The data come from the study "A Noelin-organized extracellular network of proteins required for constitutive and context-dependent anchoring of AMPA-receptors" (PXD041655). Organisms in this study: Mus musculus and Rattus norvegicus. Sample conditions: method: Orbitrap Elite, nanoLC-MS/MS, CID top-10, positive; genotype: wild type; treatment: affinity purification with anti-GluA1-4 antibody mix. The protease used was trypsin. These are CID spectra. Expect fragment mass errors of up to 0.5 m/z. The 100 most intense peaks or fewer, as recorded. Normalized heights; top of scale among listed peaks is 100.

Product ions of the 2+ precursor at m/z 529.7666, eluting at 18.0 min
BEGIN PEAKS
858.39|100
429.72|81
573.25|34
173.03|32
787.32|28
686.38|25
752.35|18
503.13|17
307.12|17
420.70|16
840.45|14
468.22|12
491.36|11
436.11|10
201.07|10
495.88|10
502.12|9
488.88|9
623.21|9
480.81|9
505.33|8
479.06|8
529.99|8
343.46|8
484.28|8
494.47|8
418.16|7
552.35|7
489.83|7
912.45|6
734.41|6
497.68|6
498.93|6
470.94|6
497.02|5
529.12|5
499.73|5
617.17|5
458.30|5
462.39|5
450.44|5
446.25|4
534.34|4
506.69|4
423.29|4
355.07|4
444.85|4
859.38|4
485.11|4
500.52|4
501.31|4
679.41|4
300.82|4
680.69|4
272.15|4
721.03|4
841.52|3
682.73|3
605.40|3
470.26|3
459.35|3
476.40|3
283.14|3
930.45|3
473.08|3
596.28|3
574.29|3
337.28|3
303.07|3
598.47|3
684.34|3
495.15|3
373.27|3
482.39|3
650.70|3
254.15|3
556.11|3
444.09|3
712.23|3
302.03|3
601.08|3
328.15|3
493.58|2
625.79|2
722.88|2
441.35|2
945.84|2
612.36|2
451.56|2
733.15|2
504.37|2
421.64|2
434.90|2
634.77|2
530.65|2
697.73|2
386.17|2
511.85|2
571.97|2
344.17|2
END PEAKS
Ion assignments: 307.12 y2, 436.11 y3, 573.25 y4, 686.38 y5, 787.32 y6, 858.39 y7, 429.72 y7^2, 479.06 y8^2, 201.07 b2, 272.15 b3, 623.21 b6, 752.35 b7, 912.45 b8, 418.16 y3-H2O, 840.45 y7-H2O, 420.70 y7-H2O^2, 254.15 b3-H2O, 468.22 b5-H2O, 605.40 b6-H2O, 734.41 b7-H2O, 173.03 a2, 574.29 y4 M+1, 841.52 y7-H2O M+1, 859.38 y7 M+1
Candidate sequences: {"TVATLHEC[Carbamidomethyl]K": 0.99}
Molecular formula: C44H75N13O15S | Theoretical neutral mass: 1057.5226 Da | Cleavages seen: 8 of 8 | Precursor neutral mass: 1057.519 Da | Peptide ends: one end was not made by the enzyme | Stretches of unproven order: none